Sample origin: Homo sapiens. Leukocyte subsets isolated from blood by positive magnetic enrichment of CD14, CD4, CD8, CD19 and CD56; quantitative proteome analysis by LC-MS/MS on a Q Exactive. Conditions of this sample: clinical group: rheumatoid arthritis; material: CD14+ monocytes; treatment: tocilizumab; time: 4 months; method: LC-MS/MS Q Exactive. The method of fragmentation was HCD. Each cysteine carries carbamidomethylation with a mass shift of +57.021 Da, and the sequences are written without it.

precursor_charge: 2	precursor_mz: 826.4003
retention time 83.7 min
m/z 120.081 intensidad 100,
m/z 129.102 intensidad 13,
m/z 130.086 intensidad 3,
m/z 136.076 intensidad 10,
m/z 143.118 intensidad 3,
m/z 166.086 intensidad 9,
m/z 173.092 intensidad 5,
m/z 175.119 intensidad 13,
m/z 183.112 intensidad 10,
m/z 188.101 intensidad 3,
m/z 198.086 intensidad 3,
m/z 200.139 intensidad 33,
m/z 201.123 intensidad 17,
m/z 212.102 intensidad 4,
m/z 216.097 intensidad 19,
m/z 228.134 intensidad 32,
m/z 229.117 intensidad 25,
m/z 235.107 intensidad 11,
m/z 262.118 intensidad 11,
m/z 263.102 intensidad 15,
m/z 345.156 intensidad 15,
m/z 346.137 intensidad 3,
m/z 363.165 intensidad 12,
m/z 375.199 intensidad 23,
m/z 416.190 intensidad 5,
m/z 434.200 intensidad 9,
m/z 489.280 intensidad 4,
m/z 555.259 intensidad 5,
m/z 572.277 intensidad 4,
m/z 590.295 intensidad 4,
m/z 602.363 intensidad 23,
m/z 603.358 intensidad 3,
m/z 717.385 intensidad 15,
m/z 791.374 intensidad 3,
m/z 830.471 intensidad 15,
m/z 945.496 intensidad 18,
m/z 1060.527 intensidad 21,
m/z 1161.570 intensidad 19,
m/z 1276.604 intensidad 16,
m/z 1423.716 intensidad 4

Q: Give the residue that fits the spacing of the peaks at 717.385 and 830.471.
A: It works out to 113.086, which fits leucine or isoleucine (L/I) (residue mass 113.084).

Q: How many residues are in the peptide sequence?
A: It contains 14 residues.

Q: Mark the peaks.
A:
- 120.081: immonium F
- 175.119: y1
- 200.139: internal LN-28
- 201.123: a2
- 228.134: internal LN
- 229.117: b2
- 235.107: internal DF-28
- 263.102: internal DF
- 489.280: y4
- 572.277: y10-18^2+
- 602.363: y5
- 717.385: y6
- 830.471: y7
- 945.496: y8
- 1060.527: y9
- 1161.570: y10
- 1276.604: y11

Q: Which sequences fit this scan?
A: LDFDTDDLDLNSLR
Confidence in the match: 0.90
Runners-up: nothing close

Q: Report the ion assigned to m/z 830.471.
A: The peak at m/z 830.471 is the ion y7, which here means the last 7 residues (LDLNSLR), charge 1+.